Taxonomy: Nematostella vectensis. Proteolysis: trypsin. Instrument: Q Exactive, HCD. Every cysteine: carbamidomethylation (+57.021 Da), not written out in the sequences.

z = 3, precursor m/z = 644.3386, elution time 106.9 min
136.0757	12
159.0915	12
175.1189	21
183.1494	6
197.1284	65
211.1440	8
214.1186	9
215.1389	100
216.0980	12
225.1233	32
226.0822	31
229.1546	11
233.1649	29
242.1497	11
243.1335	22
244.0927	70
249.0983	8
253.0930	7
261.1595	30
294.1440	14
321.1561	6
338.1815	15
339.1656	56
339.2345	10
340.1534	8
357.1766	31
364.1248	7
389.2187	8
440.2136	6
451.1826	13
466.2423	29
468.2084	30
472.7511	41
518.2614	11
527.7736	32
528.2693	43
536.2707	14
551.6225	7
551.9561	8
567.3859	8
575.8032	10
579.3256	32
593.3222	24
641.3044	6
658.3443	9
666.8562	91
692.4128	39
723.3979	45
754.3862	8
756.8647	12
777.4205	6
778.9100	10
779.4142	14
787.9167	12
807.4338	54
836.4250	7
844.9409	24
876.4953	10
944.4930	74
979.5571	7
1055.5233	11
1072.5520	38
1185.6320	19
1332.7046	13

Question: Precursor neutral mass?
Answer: Mass (neutral) 1929.994 Da, computed as (m/z − 1.00728) × 3.

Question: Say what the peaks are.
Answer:
| m/z | ion |
|---|---|
| 136.0757 | Y immonium |
| 175.1189 | y1 |
| 215.1389 | a2 |
| 216.0980 | internal NE-CO |
| 225.1233 | b2-H2O |
| 226.0822 | internal NE-H2O |
| 233.1649 | internal IF-CO |
| 242.1497 | internal LQ |
| 243.1335 | b2 |
| 244.0927 | internal NE |
| 253.0930 | internal HD |
| 261.1595 | internal IF |
| 321.1561 | y2-NH3 |
| 338.1815 | y2 |
| 339.1656 | b3-H2O |
| 340.1534 | b3-NH3 |
| 357.1766 | b3 |
| 389.2187 | internal FLQ |
| 466.2423 | y3 |
| 468.2084 | b4-H2O |
| 472.7511 | y7++ |
| 527.7736 | y8-H2O++ |
| 528.2693 | y8-NH3++ |
| 579.3256 | y4 |
| 593.3222 | y9++ |
| 658.3443 | y10-NH3++ |
| 666.8562 | y10++ |
| 692.4128 | y5 |
| 723.3979 | y11++ |
| 778.9100 | y12-H2O++ |
| 779.4142 | y12-H2O++ iso1 |
| 787.9167 | y12++ |
| 807.4338 | y6 |
| 836.4250 | y13-NH3++ |
| 844.9409 | y13++ |
| 944.4930 | y7 |
| 1055.5233 | y8-NH3 |
| 1072.5520 | y8 |
| 1185.6320 | y9 |
| 1332.7046 | y10 |

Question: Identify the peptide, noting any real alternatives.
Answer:
1. ELNEIFLQHDLLQYR, confident

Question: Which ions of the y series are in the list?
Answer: y1, y2, y3, y4, y5, y6, y7, y8, y9, y10, y11, y12 and y13.

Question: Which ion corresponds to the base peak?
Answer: m/z 215.1389 is a2: the first 2 residues (EL), charge 1+, minus CO.

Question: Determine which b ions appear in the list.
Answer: b2 and b3.

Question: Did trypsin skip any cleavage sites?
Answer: No missed cleavages.